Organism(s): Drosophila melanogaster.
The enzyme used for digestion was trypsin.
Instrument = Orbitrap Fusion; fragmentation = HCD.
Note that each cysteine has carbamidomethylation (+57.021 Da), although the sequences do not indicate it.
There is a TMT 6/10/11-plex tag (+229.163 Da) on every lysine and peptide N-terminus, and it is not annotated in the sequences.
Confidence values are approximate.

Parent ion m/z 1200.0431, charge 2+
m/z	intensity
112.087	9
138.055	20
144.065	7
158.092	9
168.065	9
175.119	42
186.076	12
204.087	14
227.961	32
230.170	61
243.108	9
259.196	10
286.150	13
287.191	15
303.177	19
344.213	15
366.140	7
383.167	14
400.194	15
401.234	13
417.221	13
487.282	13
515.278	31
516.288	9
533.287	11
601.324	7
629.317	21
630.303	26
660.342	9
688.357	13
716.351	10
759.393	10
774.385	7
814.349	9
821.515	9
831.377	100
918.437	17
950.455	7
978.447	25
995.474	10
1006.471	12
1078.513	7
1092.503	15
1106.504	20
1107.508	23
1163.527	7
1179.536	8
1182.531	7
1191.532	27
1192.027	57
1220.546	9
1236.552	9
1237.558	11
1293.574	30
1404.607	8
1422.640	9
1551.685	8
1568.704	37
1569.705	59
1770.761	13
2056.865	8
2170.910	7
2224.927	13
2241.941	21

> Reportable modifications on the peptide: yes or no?
The answer is no.

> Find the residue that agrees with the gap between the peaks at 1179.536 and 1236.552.
Observed difference: 57.016. Matching residue: glycine (G). Residue mass: 57.021.

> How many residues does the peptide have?
It contains 24 residues.

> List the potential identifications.
GGGNNSDFQGGSSSSGGGGSVNQR
Assignment confidence: 99%

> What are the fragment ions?
112.087 -> immonium R-NH3, 158.092 -> y1-NH3, 175.119 -> y1, 230.170 -> intact tag, 243.108 -> int NQ, 259.196 -> a1, 286.150 -> y2-NH3, 287.191 -> b1, 303.177 -> y2, 344.213 -> b2, 400.194 -> y3-NH3, 401.234 -> b3, 417.221 -> y3, 487.282 -> a4, 515.278 -> b4, 516.288 -> y4, 601.324 -> a5, 629.317 -> b5, 660.342 -> y6, 688.357 -> a6, 716.351 -> b6, 774.385 -> y8, 814.349 -> b7-NH3, 831.377 -> b7, 918.437 -> y10, 950.455 -> a8, 978.447 -> b8, 1078.513 -> a9, 1092.503 -> y12, 1106.504 -> b9, 1107.508 -> b9 M+1, 1163.527 -> b10, 1179.536 -> y13, 1191.532 -> precursor-NH3^2, 1192.027 -> precursor-NH3^2 M+1, 1220.546 -> b11, 1236.552 -> y14, 1237.558 -> y14 M+1, 1293.574 -> y15, 1404.607 -> y16-NH3, 1551.685 -> y17-NH3, 1770.761 -> y19